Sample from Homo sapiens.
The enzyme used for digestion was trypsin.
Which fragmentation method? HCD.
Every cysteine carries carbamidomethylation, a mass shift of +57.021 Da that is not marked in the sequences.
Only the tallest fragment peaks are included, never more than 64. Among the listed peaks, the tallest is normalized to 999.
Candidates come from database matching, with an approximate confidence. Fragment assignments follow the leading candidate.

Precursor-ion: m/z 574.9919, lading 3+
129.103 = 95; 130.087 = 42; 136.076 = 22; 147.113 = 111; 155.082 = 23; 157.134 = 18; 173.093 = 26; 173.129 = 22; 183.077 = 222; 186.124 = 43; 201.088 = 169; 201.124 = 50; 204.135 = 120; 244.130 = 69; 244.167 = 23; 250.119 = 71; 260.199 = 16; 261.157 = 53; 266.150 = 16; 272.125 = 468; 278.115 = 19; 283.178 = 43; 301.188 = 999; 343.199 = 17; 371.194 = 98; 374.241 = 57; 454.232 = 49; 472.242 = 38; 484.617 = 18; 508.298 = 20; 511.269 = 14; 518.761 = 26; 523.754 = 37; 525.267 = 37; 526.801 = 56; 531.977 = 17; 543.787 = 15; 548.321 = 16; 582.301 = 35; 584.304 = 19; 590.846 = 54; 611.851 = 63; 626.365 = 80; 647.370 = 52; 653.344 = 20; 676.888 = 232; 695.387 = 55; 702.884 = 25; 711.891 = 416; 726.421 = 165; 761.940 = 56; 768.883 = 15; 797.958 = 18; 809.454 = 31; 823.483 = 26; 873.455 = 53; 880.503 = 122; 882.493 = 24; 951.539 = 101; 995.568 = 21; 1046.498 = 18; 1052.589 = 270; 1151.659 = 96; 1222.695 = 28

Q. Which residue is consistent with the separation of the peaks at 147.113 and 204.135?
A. The separation is 57.022, consistent with glycine (G) at residue mass 57.021.

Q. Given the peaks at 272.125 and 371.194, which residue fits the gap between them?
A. Taking the difference yields 99.069, in agreement with valine (V), residue mass 99.068.

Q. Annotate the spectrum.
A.
147.113 y1
204.135 y2
301.188 y3
244.130 y5^2
584.304 y6
995.568 y10
590.846 y12^2
626.365 y13^2
676.888 y14^2
726.421 y15^2
484.617 y15^3
761.940 y16^2
508.298 y16^3
531.977 y17^3
201.088 b2
272.125 b3
371.194 b4
472.242 b5
711.891 b15^2
129.103 y1-H2O
130.087 y1-NH3
186.124 y2-H2O
283.178 y3-H2O
183.077 b2-H2O
454.232 b5-H2O
525.267 b6-H2O
702.884 b15-H2O^2
173.093 a2
343.199 a4
155.082 int(PG)
173.129 int(VT-CO)
201.124 int(VT)

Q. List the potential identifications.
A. (ac)-SAAVTAGKLARAPADPGK (confidence 0.98)